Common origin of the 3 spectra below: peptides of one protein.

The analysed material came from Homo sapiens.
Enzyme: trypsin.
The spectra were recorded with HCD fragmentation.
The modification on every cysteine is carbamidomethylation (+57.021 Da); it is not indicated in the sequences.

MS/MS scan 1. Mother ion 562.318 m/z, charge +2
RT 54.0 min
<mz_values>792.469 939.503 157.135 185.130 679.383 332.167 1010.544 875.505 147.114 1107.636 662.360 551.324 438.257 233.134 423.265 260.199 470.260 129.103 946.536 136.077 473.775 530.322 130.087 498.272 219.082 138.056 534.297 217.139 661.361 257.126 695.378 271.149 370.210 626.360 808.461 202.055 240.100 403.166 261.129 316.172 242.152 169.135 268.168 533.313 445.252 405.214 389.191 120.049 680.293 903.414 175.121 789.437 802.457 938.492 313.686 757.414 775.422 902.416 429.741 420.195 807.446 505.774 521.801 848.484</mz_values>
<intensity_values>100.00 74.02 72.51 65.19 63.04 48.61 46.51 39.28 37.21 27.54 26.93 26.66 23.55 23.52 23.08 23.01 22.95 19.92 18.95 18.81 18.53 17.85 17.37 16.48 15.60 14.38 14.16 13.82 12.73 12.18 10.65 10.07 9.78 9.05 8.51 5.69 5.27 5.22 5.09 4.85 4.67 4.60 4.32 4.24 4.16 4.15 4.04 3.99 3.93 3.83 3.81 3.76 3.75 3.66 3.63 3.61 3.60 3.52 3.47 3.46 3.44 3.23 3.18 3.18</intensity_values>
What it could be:
* LAM[Oxidation]IQQYLK: 0.99
Labelled peaks:
147.114 y1
260.199 y2
423.265 y3
551.324 y4
679.383 y5
792.469 y6
939.503 y7
470.260 y7++
1010.544 y8
505.774 y8++
185.130 b2
332.167 b3
445.252 b4
129.103 y1-H2O
130.087 y1-NH3
533.313 y4-H2O
534.297 y4-NH3
662.360 y5-NH3
875.505 y7-CH4SO
438.257 y7-CH4SO++
473.775 y8-CH4SO++
268.168 b3-CH4SO
157.135 a2
530.322 p-CH4SO++
219.082 internal AM[Oxidation]
233.134 internal M[Oxidation]I-CO
242.152 internal IQ
257.126 internal QQ
261.129 internal M[Oxidation]I
370.210 internal IQQ
389.191 internal M[Oxidation]IQ
405.214 internal QYL
420.195 internal QQY
136.077 imm. Y

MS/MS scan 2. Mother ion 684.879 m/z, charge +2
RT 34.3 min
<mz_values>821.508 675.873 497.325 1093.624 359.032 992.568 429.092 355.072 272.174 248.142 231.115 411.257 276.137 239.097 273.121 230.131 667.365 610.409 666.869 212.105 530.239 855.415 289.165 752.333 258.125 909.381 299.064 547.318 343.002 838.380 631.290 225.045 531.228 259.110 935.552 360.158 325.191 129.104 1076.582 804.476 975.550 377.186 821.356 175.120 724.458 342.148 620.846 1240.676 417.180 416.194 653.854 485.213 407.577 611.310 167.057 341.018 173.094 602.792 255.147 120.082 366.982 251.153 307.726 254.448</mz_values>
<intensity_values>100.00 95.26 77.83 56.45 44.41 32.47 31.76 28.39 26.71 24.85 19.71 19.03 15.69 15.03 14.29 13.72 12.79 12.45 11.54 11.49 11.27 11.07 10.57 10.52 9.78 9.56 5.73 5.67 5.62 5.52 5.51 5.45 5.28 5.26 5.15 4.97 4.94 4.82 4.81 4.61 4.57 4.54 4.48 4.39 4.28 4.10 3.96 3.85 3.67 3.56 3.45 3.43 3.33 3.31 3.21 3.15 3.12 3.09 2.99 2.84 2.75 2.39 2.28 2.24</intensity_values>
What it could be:
* QFTGNPNIPKPR: 0.99
Labelled peaks:
175.120 y1
272.174 y2
497.325 y4
610.409 y5
724.458 y6
821.508 y7
411.257 y7++
935.552 y8
992.568 y9
1093.624 y10
547.318 y10++
1240.676 y11
620.846 y11++
276.137 b2
377.186 b3
255.147 y2-NH3
804.476 y7-NH3
975.550 y9-NH3
1076.582 y10-NH3
258.125 b2-H2O
259.110 b2-NH3
360.158 b3-NH3
416.194 b4-H2O
417.180 b4-NH3
530.239 b5-H2O
531.228 b5-NH3
855.415 b8-NH3
248.142 a2
675.873 p-H2O++
212.105 internal NP
273.121 internal TGN
325.191 internal PNI
120.082 imm. F

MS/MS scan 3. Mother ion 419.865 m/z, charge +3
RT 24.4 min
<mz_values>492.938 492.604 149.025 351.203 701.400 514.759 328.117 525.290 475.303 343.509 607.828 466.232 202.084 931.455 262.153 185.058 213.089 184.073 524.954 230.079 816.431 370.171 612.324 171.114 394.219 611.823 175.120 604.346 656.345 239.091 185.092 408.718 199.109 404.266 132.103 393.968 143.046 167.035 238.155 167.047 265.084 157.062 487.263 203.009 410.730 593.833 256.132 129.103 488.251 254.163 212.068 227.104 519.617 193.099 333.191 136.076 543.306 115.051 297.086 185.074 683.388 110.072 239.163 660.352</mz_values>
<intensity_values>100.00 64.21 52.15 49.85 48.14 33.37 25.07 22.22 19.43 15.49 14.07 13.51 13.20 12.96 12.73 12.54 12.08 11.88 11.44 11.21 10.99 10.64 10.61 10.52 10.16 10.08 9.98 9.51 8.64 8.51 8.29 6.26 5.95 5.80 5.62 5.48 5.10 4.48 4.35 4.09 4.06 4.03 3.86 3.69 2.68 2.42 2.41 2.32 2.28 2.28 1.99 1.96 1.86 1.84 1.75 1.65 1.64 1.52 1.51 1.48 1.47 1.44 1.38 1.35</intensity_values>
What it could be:
* NDPDDPEATKR: 0.99
Labelled peaks:
175.120 y1
404.266 y3
475.303 y4
238.155 y4++
604.346 y5
701.400 y6
351.203 y6++
816.431 y7
408.718 y7++
931.455 y8
466.232 y8++
514.759 y9++
343.509 y9+++
230.079 b2
683.388 y6-H2O
212.068 b2-H2O
202.084 a2
328.117 internal DPD

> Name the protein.
Spermine oxidase (SMOX, Q9NWM0).

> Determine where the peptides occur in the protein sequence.
NDPDDPEATKR (182-192), LAMIQQYLK (195-203), QFTGNPNIPKPR (454-465).

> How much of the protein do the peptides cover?
Residues covered: 32; residues in the protein: 555; coverage: 6%.